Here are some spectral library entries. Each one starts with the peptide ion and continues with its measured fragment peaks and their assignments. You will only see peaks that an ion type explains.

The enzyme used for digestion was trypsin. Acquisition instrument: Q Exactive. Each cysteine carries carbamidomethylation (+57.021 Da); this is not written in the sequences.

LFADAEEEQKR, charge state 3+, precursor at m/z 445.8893
158.092(11.7) = y1-NH3|175.119(72.1) = y1|233.165(65.9) = a2|258.108(12.5) = ADA internal|261.160(8.5) = b2|
286.187(5.3) = y2-NH3|303.213(15.2) = y2|316.112(5.3) = DAE internal|334.140(15.5) = FAD internal|336.177(8.4) = y5-H2O++|
431.273(27.3) = y3|542.297(7.8) = y4-H2O|560.314(51.5) = y4|671.348(8.7) = y5-H2O|672.337(12.5) = y5-NH3|
689.356(99.4) = y5|800.389(43.3) = y6-H2O|818.398(77.6) = y6|889.433(100.0) = y7|1004.461(66.7) = y8|
1075.495(24.5) = y9
Estimated confidence: secure, 99%

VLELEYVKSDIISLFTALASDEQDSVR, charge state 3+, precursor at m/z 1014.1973
157.133(1.6) = AL-CO internal|173.092(1.4) = TA internal|173.128(7.4) = IS-CO internal|175.119(14.3) = y1|185.129(2.6) = AL internal|
185.165(16.2) = a2|201.124(7.9) = IS internal|213.160(14.9) = b2|215.139(4.9) = LE-CO internal|225.124(3.1) = LE-H2O internal|
229.119(2.7) = DI internal|231.113(9.7) = FT-H2O internal|233.165(2.8) = LF-CO internal|243.133(9.5) = LE internal|249.123(4.0) = FT internal|
261.160(1.4) = LF internal|274.188(3.5) = y2|293.114(3.7) = EY internal|316.149(1.5) = SDI internal|331.162(1.7) = KSD internal|
342.202(15.9) = b3|344.197(5.1) = y3-NH3|356.218(5.1) = LEL internal|361.220(33.7) = y3|372.176(3.6) = ELE internal|
406.197(1.7) = LEY internal|444.247(4.9) = KSDI internal|455.287(4.1) = b4|476.247(8.9) = y4|485.262(1.4) = LELE internal|
556.333(1.6) = a5|566.316(1.5) = b5-H2O|584.328(8.3) = b5|586.299(1.4) = y5-H2O|587.277(2.3) = y5-NH3|
604.305(13.7) = y5|715.338(6.7) = y6-H2O|716.328(3.2) = y6-NH3|719.401(3.6) = a6|733.349(50.5) = y6|
745.403(1.4) = b13++|747.391(18.0) = b6|846.462(18.2) = b7|848.370(30.3) = y7|917.401(4.0) = y8-H2O|
918.393(4.4) = y8-NH3|935.405(100.0) = y8|988.426(6.5) = y9-H2O|1006.441(94.3) = y9|1061.588(3.0) = b9|
1101.527(3.9) = y10-H2O|1102.508(1.5) = y10-NH3|1119.530(27.5) = y10|1173.549(1.7) = y11-NH3|1176.625(15.1) = b10|
1190.569(25.2) = y11|1261.704(1.5) = a11|1289.693(13.2) = b11|1291.612(22.9) = y12|1402.773(2.1) = b12|
1438.695(7.9) = y13|1471.799(13.3) = b13-H2O|1602.879(1.4) = b14
Estimated confidence: secure, 99%

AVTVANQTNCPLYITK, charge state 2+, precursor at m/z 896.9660
171.113(32.3) = b2|173.128(37.5) = VT-CO internal|183.113(13.2) = VT-H2O internal|183.149(5.5) = PL-CO internal|186.088(2.5) = AN internal|
201.122(21.4) = VT internal|211.144(11.6) = PL internal|230.150(5.0) = y2-H2O|243.108(12.9) = NQ internal|248.160(56.5) = y2|
254.149(100.0) = b3-H2O|272.159(57.6) = b3|343.236(4.3) = y3-H2O|344.154(4.3) = NQT internal|353.217(25.8) = b4-H2O|
361.245(30.9) = y3|371.174(15.6) = CPL internal|371.227(5.1) = b4|374.206(29.6) = PLY internal|487.291(5.3) = PLYI internal|
524.310(36.8) = y4|734.446(64.6) = y6|768.384(4.5) = b8-NH3|894.477(18.6) = y7|1008.519(13.6) = y8|
1109.562(39.3) = y9
Estimated confidence: secure, 99%